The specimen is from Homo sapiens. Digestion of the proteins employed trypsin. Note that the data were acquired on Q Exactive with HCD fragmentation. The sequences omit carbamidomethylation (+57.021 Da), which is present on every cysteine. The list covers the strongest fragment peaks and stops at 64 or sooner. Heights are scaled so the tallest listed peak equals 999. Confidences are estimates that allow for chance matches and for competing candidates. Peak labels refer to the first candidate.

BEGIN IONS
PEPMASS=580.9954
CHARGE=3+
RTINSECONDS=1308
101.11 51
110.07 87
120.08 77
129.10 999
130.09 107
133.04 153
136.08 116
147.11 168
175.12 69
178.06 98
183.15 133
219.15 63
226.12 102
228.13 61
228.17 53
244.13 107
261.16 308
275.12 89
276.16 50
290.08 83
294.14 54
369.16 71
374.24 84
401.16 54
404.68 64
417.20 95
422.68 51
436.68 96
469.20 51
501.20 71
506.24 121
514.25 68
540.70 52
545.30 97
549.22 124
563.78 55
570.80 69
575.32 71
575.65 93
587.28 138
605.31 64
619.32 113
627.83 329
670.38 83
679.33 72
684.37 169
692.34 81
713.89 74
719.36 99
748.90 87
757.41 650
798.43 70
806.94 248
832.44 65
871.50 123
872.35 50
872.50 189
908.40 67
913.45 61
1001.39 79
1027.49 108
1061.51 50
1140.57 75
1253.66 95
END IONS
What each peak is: y1 +K (147.11), y2 +N (261.16), y3 +L (374.24), y13(2+) (713.89), y14(2+) +S (757.41), y15(2+) +V (806.94), b2 +KV (228.17), b12(2+) (627.83), b13(2+) +L (684.37), y1-18 (129.10), y1-17 (130.09), y2-17 (244.13), y14-17(2+) (748.90), y15-17(2+) (798.43), b12-17(2+) (619.32), a1 (101.11), parent-17(3+) (575.32), parent-17(3+)+i (575.65)
Ranked matches:
* KVSGQGRDQALNLLNK [99%]
Mods: none | Error: +0.1 ppm | Intensity explained: 49% | Bond coverage: 7 of 15 | Source protein: Protein unc-45 homolog B (UNC45B, Q8IWX7)